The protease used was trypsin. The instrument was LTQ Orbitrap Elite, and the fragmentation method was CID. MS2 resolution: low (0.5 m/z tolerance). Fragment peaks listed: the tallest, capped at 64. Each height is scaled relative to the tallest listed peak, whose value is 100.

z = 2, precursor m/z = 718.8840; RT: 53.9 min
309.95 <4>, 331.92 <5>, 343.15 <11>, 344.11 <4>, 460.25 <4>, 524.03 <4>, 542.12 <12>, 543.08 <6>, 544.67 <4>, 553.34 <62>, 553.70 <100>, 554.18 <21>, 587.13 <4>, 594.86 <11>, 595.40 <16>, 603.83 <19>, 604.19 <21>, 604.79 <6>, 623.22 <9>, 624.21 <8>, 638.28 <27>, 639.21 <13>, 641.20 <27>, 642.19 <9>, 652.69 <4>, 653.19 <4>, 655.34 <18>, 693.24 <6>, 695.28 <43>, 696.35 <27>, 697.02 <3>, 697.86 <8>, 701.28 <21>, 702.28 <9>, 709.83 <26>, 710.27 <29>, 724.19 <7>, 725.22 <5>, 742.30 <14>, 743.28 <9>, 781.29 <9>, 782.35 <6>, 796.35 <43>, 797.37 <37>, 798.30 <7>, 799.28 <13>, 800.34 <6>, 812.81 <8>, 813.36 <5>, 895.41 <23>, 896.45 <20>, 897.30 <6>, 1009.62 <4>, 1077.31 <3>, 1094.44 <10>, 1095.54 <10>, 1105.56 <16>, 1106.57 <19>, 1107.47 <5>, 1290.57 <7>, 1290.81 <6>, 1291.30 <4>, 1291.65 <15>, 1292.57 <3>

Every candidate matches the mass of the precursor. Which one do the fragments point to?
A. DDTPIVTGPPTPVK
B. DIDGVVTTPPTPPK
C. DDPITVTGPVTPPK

A - DDTPIVTGPPTPVK. b and y ions that find a matching peak: 16 for A, 3 for B and 11 for C.

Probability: 0.99
Annotated peaks:
- 331.92: b3
- 343.15: y3
- 542.12: b5
- 553.70: y11++
- 594.86: y12-H2O++
- 603.83: y12++
- 623.22: b6-H2O
- 638.28: y6
- 639.21: y6 isotope
- 641.20: b6
- 642.19: b6 isotope
- 695.28: y7
- 709.83: parent-H2O++
- 724.19: b7-H2O
- 742.30: b7
- 743.28: b7 isotope
- 781.29: b8-H2O
- 796.35: y8
- 799.28: b8
- 800.34: b8 isotope
- 895.41: y9
- 1094.44: b11
- 1105.56: y11
- 1290.57: b13